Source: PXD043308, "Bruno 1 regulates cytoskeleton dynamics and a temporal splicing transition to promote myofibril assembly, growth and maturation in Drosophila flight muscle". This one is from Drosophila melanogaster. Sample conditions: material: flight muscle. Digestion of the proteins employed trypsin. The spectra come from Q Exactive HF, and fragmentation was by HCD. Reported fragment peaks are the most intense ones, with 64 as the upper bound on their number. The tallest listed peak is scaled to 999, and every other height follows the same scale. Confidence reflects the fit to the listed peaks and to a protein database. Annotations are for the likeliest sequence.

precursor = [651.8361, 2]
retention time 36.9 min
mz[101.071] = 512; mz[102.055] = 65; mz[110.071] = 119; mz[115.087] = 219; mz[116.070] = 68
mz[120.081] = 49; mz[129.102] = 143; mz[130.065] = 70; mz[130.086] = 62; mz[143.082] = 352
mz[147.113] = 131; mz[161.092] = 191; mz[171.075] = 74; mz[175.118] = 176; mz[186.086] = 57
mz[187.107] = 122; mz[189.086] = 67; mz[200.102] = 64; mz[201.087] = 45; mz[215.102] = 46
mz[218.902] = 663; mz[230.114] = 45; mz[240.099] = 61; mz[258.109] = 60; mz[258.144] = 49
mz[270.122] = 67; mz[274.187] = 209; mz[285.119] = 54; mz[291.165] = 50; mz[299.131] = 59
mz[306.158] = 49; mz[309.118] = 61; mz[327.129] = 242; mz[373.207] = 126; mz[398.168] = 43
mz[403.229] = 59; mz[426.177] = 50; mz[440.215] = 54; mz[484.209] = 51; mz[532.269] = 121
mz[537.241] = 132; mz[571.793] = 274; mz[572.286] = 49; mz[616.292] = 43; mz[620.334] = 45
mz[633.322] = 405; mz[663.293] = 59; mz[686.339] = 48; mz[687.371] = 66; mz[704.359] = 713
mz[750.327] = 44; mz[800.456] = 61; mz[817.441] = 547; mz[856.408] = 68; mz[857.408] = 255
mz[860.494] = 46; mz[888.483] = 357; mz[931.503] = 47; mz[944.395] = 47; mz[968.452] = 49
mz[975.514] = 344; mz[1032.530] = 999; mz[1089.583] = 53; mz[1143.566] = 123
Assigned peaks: 175.118 [y1], 274.187 [y2], 403.229 [y3], 532.269 [y4], 633.322 [y5], 704.359 [y6], 817.441 [y7], 888.483 [y8], 975.514 [y9], 1032.530 [y10], 143.082 [b2], 616.292 [y5-NH3], 686.339 [y6-H2O], 1143.566 [y11-NH3], 571.793 [y11-H2O^2], 572.286 [y11-NH3^2], 398.168 [b5-NH3], 115.087 [a2], 186.086 [int QG], 200.102 [int AQ], 101.071 [immonium Q], 102.055 [immonium E]
First choice: AAQGSALATEEVR
How sure: confident, 99%
Could also be: nothing close
Calculated mass: 1301.6575 Da
Precursor mass error: +0.1 ppm
Share of listed intensity explained: 60%
Source protein: Lamin-C (LamC, Q03427)
Measured neutral mass: 1301.658 Da
Residues the ladder does not order: none